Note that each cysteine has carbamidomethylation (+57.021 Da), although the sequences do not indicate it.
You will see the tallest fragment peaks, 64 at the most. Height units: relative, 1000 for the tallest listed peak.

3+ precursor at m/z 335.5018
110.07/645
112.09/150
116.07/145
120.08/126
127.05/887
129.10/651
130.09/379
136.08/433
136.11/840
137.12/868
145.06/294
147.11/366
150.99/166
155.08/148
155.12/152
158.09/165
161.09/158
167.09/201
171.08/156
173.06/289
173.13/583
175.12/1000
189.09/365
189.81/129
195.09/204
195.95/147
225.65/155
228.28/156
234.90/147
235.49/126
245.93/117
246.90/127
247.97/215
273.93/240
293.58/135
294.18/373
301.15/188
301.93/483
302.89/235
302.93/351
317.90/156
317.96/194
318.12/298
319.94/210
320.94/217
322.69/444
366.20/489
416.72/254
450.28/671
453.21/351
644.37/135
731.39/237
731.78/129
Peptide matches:
1. GDTSGHFKR: 0.99
Chemical formula: C42H65N15O14; Monoisotopic mass: 1003.4835 Da; Precursor error: +0.0 ppm; Explained intensity: 33%; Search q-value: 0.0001; Order not fixed by the main ion series: G1-D2, F7-K8
Peak annotations: 175.12 [y1] | 450.28 [y3] | 110.07 [imm H] | 366.20 [y6²⁺] | 322.69 [y5²⁺] | 294.18 [y4²⁺] | 145.06 [a2] | 173.06 [b2] | 416.72 [y7²⁺] | 731.39 [y6] | 158.09 [y1-NH3] | 225.65 [y3²⁺] | 112.09 [imm R-NH3] | 644.37 [y5] | 120.08 [imm F]

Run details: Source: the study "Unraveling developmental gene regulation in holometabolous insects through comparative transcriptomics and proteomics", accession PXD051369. Sample species: Bombyx mori. Recorded for this sample: material: whole animal; time: egg, freshly laid (white); stage: egg. Enzyme: trypsin. Instrument and fragmentation method: Orbitrap Exploris 480, HCD.